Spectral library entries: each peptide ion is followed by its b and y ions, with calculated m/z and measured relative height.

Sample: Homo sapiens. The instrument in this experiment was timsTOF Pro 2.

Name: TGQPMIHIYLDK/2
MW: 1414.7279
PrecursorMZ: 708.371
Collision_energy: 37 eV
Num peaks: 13
262.140 61 y2
287.135 63 b3
515.228 38 b5
538.287 73 y4
628.312 31 b6
651.371 54 y5
765.371 60 b7
788.430 43 y6
878.455 46 b8
901.514 82 y7
1032.555 47 y8
1041.519 53 b9
1129.607 100 y9

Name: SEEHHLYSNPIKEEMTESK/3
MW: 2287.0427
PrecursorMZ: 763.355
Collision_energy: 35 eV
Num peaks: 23
448.698 68 b7^2
483.183 64 b4
491.232 69 y8^2
549.236 59 b9^2
595.276 48 y5
596.300 59 y10^2
597.762 56 b10^2
620.242 100 b5
653.321 70 y11^2
654.304 73 b11^2
718.352 49 b12^2
724.318 24 y6
733.326 51 b6
778.369 55 y13^2
834.911 52 y14^2
853.361 49 y7
896.390 58 b7
903.441 56 y15^2
981.456 42 y8
1027.960 55 b17^2
1036.491 58 y17^2
1097.465 56 b9
1307.601 15 b11

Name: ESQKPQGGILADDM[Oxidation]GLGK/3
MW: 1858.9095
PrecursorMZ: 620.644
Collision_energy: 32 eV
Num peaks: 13
345.140 50 b3
374.240 80 y4
521.275 45 y5
636.302 56 y6
751.329 70 y7
758.395 36 y15^2
812.390 100 b8
822.366 76 y8
822.425 47 y16^2
925.474 48 b9
935.450 38 y9
1038.558 5 b10
1162.577 57 y12

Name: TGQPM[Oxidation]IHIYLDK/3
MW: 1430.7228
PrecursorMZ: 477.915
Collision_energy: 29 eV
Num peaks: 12
262.140 51 y2
375.224 37 y3
384.188 65 b4
524.778 39 y8^2
538.287 36 y4
573.305 100 y9^2
651.371 77 y5
781.366 17 b7
788.430 58 y6
901.514 52 y7
1048.550 30 y8
1145.602 35 y9

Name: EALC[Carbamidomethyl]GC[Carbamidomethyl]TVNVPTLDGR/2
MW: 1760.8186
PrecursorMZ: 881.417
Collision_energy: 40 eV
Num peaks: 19
232.140 23 y2
314.171 13 b3
347.167 20 y3
460.251 22 y4
474.202 24 b4
531.223 14 b5
561.299 12 y5
658.352 100 y6
691.254 12 b6
757.420 25 y7
871.463 32 y8
891.370 13 b8
970.532 13 y9
1005.413 12 b9
1071.579 10 y10
1104.481 15 b10
1231.610 10 y11
1288.631 13 y12
1448.662 13 y13